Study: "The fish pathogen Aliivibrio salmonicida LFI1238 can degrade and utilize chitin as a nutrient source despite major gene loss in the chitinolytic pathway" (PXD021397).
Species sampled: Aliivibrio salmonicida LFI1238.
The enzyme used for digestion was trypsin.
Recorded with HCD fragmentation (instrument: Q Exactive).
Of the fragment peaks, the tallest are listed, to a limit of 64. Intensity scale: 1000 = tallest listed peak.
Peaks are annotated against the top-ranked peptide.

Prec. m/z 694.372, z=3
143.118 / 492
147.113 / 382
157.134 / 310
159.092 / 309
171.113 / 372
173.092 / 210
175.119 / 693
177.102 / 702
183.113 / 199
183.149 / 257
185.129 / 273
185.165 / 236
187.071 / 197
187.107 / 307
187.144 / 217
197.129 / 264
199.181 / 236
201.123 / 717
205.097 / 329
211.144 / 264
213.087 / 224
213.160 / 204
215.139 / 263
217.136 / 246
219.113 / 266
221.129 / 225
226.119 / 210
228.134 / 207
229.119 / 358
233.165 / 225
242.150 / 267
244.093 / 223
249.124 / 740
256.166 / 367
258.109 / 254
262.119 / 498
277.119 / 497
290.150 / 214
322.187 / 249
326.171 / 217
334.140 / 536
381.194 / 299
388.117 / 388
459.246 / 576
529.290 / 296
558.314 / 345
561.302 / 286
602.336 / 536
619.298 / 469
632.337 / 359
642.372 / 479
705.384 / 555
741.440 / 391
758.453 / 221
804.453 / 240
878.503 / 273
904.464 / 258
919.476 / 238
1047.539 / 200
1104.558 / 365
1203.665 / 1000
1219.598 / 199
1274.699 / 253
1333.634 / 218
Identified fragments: [(1203.665, "y10"), (249.124, "a2"), (175.119, "y1"), (334.140, "b3"), (602.336, "y10++"), (277.119, "b2"), (642.372, "y5"), (741.440, "y6"), (256.166, "int. AAL"), (159.092, "imm(W)"), (529.290, "y4"), (878.503, "y7"), (258.109, "int. EGA"), (1274.699, "y11"), (326.171, "int. PDL"), (290.150, "int. AFA")]
Best match: FEGAFAALAPDLHVIAPWR [0.99]
Elemental formula: C100H145N25O24; Explained intensity: 32%; Backbone bonds with an ion: 9 of 18; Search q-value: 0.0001; Protein: Argininosuccinate synthase (argG, B6EMN8); Position in protein: 133-151; Species: Aliivibrio salmonicida; Neutral mass: 2080.094 Da